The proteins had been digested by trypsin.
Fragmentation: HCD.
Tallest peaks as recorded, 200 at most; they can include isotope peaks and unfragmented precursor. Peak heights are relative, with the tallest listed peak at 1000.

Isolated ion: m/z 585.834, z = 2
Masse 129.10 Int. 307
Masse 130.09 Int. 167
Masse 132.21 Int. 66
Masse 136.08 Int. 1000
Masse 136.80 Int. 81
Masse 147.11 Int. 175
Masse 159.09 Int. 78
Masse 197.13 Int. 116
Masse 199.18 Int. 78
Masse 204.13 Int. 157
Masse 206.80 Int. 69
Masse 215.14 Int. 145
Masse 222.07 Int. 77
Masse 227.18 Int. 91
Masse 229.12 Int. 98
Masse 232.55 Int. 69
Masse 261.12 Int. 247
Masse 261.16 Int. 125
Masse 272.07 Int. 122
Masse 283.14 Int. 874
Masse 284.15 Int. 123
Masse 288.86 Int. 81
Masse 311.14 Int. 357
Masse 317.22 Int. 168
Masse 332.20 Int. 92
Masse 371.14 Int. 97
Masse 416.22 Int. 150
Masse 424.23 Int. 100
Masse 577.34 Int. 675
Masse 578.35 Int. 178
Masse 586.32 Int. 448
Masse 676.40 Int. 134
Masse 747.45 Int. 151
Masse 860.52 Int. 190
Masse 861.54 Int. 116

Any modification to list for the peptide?
No reportable modification.

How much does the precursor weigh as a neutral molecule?
M = (m/z − 1.00728) × 2 = 1169.653 Da.

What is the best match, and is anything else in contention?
{"YFLAVPYIGK": 0.99}

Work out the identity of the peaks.
m/z 136.08: imm(Y)
m/z 283.14: a2
m/z 577.34: y5
m/z 311.14: b2
m/z 129.10: y1-H2O
m/z 261.12: int. PY
m/z 860.52: y8
m/z 578.35: y5 iso1
m/z 147.11: y1
m/z 317.22: y3
m/z 130.09: y1-NH3
m/z 204.13: y2
m/z 747.45: y7
m/z 676.40: y6
m/z 284.15: a2 iso1
m/z 197.13: int. VP
m/z 424.23: b3
m/z 332.20: int. FLA

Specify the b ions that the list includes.
b2 and b3.

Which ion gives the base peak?
That peak, m/z 136.08, is imm(Y): the immonium ion of tyrosine.

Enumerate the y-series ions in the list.
y1, y2, y3, y5, y6, y7 and y8.

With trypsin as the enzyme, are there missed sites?
Missed sites: 0.